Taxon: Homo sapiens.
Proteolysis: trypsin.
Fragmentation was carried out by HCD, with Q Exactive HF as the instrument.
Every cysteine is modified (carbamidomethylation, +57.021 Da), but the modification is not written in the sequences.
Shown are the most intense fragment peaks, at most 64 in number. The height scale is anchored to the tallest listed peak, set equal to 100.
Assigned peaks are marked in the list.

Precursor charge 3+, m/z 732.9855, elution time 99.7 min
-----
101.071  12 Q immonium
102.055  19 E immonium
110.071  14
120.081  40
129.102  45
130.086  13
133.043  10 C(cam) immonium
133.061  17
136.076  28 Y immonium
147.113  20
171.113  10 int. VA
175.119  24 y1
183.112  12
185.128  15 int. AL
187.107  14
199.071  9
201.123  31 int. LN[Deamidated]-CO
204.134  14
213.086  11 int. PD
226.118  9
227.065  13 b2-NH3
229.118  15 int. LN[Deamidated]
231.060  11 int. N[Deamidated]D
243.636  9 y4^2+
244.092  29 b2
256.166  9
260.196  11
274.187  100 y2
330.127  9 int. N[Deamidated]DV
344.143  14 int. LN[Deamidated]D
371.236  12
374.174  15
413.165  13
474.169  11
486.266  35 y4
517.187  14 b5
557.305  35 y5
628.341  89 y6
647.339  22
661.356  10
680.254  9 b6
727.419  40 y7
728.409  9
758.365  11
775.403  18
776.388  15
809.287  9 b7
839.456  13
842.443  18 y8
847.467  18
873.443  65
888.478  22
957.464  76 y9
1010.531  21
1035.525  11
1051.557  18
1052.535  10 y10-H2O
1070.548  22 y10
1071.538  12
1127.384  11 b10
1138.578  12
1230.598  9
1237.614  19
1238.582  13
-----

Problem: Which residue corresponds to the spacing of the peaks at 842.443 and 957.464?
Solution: The match is asparagine (N) with deamidation: gap 115.021, residue mass 115.027.

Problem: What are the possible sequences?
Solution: DQSGEYECSALN[Deamidated]DVAAPDVR (confidence 0.99)

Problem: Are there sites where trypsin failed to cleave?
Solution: Zero.